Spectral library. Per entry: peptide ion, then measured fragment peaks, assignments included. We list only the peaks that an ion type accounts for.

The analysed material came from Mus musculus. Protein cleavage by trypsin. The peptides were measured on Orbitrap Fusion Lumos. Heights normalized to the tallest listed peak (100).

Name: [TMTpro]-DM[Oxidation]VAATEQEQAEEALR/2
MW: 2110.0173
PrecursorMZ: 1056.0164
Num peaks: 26
158.092 12 y1-NH3
175.118 66 y1
305.214 30 intact tag
359.239 17 y3
392.246 28 a1
420.241 100 b1
488.282 24 y4
503.277 30 b2-CH4SO
567.276 11 b2
602.346 26 b3-CH4SO
666.342 10 b3
673.384 21 b4-CH4SO
688.357 11 y6
737.383 12 b4
744.419 19 b5-CH4SO
808.415 19 b5
816.416 26 y7
1024.012 27 precursor-CH4SO(2+)
1038.511 13 b7
1047.504 14 precursor-NH3(2+)
1073.527 19 y9
1202.556 16 y10
1303.612 20 y11
1445.683 28 y13
1544.749 15 y14
1627.796 26 y15-CH4SO
Confidence in the match: very strong, 99%

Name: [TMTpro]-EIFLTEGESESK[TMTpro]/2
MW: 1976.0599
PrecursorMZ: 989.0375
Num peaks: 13
120.081 9 immonium F
305.214 89 intact tag
406.261 16 a1
434.257 100 b1
451.320 69 y1
519.346 13 a2
538.351 30 y2
547.341 59 b2
694.409 51 b3
754.425 20 y4
807.494 38 b4
1069.534 21 y7
1170.581 17 y8
Confidence in the match: very strong, 99%

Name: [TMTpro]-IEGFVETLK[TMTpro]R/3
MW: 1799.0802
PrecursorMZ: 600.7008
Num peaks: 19
120.081 90 immonium F
157.108 15 y1-H2O
175.119 100 y1
305.214 67 intact tag
390.302 22 a1
418.298 95 b1
547.339 34 b2
590.394 19 y2-NH3
595.031 15 precursor-NH3(3+)
604.363 29 b3
723.432 22 a4
751.429 64 b4
821.552 29 y4
850.496 15 b5
933.571 20 y5-NH3
979.539 36 b6
1049.666 22 y6
1253.752 51 y8
1382.797 45 y9
Confidence in the match: very strong, 99%

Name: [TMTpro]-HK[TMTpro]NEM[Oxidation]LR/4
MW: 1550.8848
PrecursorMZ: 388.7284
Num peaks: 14
110.071 30 immonium H
158.092 4 y1-NH3
175.119 17 y1
288.203 7 y2
305.214 51 intact tag
414.278 100 a1
442.273 29 b1
500.282 7 y4-CH4SO
614.325 16 y5-CH4SO
678.323 2 y5
874.576 4 b2
960.621 2 a3
988.622 3 b3
1046.624 4 y6-CH4SO
Confidence in the match: strong, 95%